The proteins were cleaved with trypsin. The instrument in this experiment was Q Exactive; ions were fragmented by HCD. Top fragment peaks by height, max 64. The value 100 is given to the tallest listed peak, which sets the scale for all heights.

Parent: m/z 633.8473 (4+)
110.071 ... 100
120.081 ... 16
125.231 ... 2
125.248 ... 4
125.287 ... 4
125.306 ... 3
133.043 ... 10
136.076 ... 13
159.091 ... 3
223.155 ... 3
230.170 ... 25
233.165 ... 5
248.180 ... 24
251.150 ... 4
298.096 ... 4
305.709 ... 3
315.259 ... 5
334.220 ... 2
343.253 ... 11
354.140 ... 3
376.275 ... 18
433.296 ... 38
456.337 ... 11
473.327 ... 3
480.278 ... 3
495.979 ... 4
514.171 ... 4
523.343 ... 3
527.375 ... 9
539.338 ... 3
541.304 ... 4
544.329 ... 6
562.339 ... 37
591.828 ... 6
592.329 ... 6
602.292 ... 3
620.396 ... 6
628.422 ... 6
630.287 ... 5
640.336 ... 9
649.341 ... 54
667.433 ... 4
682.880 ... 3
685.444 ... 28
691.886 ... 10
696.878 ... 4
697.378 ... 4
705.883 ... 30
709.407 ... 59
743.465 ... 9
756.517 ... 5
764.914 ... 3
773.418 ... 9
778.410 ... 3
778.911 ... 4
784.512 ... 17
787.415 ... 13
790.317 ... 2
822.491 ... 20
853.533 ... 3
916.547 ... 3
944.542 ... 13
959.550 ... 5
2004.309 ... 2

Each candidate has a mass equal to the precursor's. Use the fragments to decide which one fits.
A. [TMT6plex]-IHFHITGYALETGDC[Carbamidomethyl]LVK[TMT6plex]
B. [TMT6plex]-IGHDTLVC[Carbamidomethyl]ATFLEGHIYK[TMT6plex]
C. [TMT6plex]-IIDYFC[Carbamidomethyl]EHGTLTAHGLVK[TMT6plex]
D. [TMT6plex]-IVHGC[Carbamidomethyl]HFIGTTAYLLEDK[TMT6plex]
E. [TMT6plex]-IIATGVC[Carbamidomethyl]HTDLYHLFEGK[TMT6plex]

E, sequence [TMT6plex]-IIATGVC[Carbamidomethyl]HTDLYHLFEGK[TMT6plex]. Tally of matched b and y ions: 3 for A, 4 for B, 4 for C, 2 for D and 19 for E.

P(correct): 0.99
Fragment assignments: {"110.071": "Imm-H", "120.081": "Imm-F", "133.043": "Imm-C(cam)", "136.076": "Imm-Y", "223.155": "internal-HL-CO", "230.170": "intact tag", "251.150": "internal-HL", "298.096": "internal-C[Carbamidomethyl]H", "315.259": "a1", "343.253": "b1", "354.140": "internal-HTD", "376.275": "y1", "433.296": "y2", "456.337": "b2", "480.278": "y6++", "514.171": "internal-C[Carbamidomethyl]HTD", "527.375": "b3", "541.304": "b8++", "544.329": "y3-H2O", "562.339": "y3", "591.828": "b9++", "592.329": "b9++ isotope", "628.422": "b4", "640.336": "b10-H2O++", "649.341": "b10++", "667.433": "b5-H2O", "685.444": "b5", "696.878": "b11-H2O++", "697.378": "b11-H2O++ isotope", "705.883": "b11++", "709.407": "y4", "756.517": "a6", "778.410": "b12-H2O++", "778.911": "b12-H2O++ isotope", "784.512": "b6", "787.415": "b12++", "822.491": "y5", "916.547": "a7", "944.542": "b7", "959.550": "y6"}